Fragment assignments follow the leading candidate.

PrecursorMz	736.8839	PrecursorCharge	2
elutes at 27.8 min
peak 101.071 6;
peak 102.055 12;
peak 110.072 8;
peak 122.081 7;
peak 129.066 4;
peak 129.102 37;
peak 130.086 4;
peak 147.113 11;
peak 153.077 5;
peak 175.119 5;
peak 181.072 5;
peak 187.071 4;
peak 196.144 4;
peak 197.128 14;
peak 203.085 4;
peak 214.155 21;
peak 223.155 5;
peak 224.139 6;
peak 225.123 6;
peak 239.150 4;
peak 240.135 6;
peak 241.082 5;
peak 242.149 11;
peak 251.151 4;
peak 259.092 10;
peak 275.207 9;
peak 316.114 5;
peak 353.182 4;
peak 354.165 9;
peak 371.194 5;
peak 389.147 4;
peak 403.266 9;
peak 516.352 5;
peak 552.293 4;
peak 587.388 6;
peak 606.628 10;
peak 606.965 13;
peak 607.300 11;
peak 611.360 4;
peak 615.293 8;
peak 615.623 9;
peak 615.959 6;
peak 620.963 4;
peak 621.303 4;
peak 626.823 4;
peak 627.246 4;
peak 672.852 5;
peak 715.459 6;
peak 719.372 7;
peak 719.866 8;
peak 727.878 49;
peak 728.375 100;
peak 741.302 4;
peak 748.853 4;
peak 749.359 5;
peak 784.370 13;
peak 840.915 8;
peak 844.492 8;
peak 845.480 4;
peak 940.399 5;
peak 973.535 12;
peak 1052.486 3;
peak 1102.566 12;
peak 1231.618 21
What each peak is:
- y1, 147.113
- y2, 275.207
- y3, 403.266
- y4, 516.352
- y5, 587.388
- y7, 844.492
- y8, 973.535
- y9, 1102.566
- y10, 1231.618
- y11^2+, 672.852
- b2, 242.149
- b3, 371.194
- y1-H2O, 129.102
- y1-NH3, 130.086
- y10-H2O^2+, 607.300
- b2-H2O, 224.139
- b2-NH3, 225.123
- b3-H2O, 353.182
- b3-NH3, 354.165
- b6-NH3, 741.302
- b8-NH3, 940.399
- b9-H2O, 1052.486
- a1, 101.071
- a2, 214.155
- parent-H2O^2+, 727.878
- parent-NH3^2+, 728.375
- internal EE-H2O, 241.082
- internal EE, 259.092
- immonium E, 102.055
Likeliest peptide: QLEEEQ[Deamidated]QALQKK
Assignment confidence: high, 95%
Modified residues: deamidation on Q6 | Calculated mass: 1471.7518 Da | Cleavages seen: 10 of 11 | From protein: Tropomyosin beta chain (TPM2, P07951) | Protein positions: 38-49 | Protein's organism: Homo sapiens

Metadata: Derived from Homo sapiens. Conditions of this sample: run type: fraction series; material: ureter tissue; clinical group: healthy; extract: whole tissue protein extract, OFFGel isoelectric focusing prefractionation, tryptic digest; method: Q Exactive, 120 min reversed-phase gradient, DDA; fraction: OFFGel fraction 2. Digestion was done with trypsin. Peptide fragmentation: HCD.